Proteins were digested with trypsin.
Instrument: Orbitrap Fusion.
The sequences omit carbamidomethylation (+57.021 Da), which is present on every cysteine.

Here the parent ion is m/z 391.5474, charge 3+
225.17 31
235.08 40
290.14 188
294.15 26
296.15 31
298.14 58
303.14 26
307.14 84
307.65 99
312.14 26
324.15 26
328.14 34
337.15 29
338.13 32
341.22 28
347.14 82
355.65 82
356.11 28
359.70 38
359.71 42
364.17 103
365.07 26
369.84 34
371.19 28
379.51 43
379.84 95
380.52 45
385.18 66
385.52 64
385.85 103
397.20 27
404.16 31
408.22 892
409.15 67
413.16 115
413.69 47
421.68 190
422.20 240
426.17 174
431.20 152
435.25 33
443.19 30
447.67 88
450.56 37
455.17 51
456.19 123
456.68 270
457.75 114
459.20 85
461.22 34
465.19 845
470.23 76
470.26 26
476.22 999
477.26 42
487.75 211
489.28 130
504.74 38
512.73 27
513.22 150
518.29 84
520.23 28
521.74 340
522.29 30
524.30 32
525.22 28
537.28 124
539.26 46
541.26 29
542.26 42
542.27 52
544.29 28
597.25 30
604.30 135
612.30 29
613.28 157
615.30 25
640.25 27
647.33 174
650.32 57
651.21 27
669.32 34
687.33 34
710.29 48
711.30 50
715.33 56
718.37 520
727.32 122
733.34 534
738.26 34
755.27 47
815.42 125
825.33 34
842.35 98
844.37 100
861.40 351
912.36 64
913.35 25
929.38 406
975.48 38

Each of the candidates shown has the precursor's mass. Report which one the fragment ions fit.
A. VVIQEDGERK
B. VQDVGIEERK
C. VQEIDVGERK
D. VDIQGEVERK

Candidate A, VVIQEDGERK. Count of matched b and y ions: 7 for A, 1 for B, 3 for C and 1 for D.

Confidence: 99%
Identified fragments: 733.34: y6, 861.40: y7, 422.20: y7-H2O 2+, 487.75: y8 2+, 431.20: y7 2+, 604.30: y5, 489.28: y4, 537.28: y9 2+, 844.37: y7-NH3, 715.33: y6-H2O